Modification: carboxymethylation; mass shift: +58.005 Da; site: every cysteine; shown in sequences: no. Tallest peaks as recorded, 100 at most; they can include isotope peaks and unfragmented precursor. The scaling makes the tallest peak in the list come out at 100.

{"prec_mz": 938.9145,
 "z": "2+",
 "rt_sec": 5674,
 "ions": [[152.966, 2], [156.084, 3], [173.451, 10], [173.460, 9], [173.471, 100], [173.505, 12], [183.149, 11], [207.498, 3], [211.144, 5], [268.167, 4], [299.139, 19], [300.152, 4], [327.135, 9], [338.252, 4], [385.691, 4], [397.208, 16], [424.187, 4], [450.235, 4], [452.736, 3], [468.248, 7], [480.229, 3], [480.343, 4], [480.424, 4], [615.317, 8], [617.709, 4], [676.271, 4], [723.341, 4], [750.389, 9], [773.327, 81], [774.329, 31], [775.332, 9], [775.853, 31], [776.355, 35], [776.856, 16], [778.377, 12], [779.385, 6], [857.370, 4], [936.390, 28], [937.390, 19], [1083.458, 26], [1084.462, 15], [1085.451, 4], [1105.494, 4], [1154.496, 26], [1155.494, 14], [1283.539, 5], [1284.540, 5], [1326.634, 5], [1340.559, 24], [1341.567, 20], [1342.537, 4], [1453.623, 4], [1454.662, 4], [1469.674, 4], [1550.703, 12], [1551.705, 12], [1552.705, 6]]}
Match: YYPLGEAFYPGPECGR
Probability: 99%
Matched intensity: 68%
Cleavages seen: 9 of 15
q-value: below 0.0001
Residues the ladder does not order: G11-R16
Fragment annotation: 773.327 = y7, 776.355 = y14(2+)+i, 774.329 = y7+i, 775.853 = y14(2+), 936.390 = y8, 1154.496 = y10, 1083.458 = y9, 1340.559 = y12, 1341.567 = y12+i, 937.390 = y8+i, 299.139 = a2, 776.856 = y14(2+)+2i, 397.208 = int(PLGE), 1084.462 = y9+i, 1155.494 = y10+i, 1550.703 = y14, 1551.705 = y14+i, 183.149 = int(PL-28), 327.135 = b2, 775.332 = y7+2i, 615.317 = int(PLGEAF), 468.248 = int(PLGEA), 1552.705 = y14+2i, 1284.540 = y11+i, 1283.539 = y11, 211.144 = int(PL), 268.167 = int(PLG), 723.341 = b6, 676.271 = y6, 424.187 = b3

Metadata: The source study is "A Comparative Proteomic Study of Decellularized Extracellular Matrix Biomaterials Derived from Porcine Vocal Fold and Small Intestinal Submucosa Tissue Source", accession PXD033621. The sample material stems from Sus scrofa. Conditions of this sample: material: vocal fold; treatment: native (not decellularized). Enzyme used for proteolysis: trypsin. Mass spectrometer: Orbitrap Fusion.